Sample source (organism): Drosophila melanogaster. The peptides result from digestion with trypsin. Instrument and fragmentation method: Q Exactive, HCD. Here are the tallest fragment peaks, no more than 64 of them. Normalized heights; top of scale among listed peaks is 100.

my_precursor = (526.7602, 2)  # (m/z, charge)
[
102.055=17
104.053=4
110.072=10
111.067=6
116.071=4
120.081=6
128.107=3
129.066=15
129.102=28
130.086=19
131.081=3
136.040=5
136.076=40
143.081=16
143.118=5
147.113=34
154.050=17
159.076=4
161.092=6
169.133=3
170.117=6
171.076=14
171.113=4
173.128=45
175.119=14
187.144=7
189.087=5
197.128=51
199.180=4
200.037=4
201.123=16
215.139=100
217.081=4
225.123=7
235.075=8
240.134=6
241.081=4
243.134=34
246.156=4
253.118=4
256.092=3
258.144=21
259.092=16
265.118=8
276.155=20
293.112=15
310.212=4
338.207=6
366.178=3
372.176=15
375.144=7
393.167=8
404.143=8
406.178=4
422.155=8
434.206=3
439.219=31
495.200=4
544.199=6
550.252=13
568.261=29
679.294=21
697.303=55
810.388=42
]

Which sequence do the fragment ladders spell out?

Given a precursor m/z of 526.7602 and a charge of 2+, the neutral mass equals 1051.506 Da.

y ions read from the C-terminal end; the starting point is water plus a proton (19.018):
y1 147.113: +128.095 = K
y2 276.155: +129.042 = E
y3 439.219: +163.064 = Y
y4 568.261: +129.042 = E
y5 697.303: +129.042 = E
y6 810.388: +113.085 = L/I
Delta (MH+ - last y): 242.13 = maybe E + L/I, or K + N; order not shown

Putting the steps together: <gap 242.13>LEEYEK. This is not a full sequence. L stands for leucine or isoleucine, which have the same mass.

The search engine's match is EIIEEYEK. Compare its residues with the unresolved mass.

242.13 = EI (calculated 242.127)
Total: 1051.507 Da calculated, 1051.506 Da from the precursor.

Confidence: confident
Annotation: 102.055 a1 | 129.102 y1-H2O | 130.086 y1-NH3 | 136.076 Imm-Y | 147.113 y1 | 215.139 a2 | 225.123 b2-H2O | 241.081 int. EE-H2O | 243.134 b2 | 258.144 y2-H2O | 259.092 int. EE | 265.118 int. EY-CO | 276.155 y2 | 293.112 int. EY | 338.207 b3-H2O | 372.176 int. IEE | 404.143 int. EEY-H2O | 422.155 int. EEY | 439.219 y3 | 550.252 y4-H2O | 568.261 y4 | 679.294 y5-H2O | 697.303 y5 | 810.388 y6